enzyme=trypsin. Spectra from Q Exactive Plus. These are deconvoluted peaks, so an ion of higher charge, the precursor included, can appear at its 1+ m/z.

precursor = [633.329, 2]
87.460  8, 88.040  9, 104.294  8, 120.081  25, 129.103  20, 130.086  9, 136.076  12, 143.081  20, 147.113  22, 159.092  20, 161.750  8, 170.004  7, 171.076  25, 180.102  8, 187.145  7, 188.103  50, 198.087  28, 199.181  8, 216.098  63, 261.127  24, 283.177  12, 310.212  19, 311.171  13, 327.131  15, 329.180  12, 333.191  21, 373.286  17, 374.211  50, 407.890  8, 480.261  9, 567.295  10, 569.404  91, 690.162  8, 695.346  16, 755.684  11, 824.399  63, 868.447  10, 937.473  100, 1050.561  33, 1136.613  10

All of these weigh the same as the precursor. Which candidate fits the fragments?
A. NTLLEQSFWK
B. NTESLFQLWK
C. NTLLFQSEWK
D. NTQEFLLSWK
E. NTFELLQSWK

Answer A: NTLLEQSFWK. Matches (b and y ions) = 10 for A, 4 for B, 7 for C, 4 for D and 4 for E.

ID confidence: very high, 99%
Peak identities:
147.11  y1
333.19  y2
480.26  y3
567.30  y4
695.35  y5
824.40  y6
937.47  y7
1050.56  y8
216.10  b2
329.18  b3
129.10  y1-H2O
130.09  y1-NH3
198.09  b2-H2O
311.17  b3-H2O
188.10  a2
120.08  imm(F)
159.09  imm(W)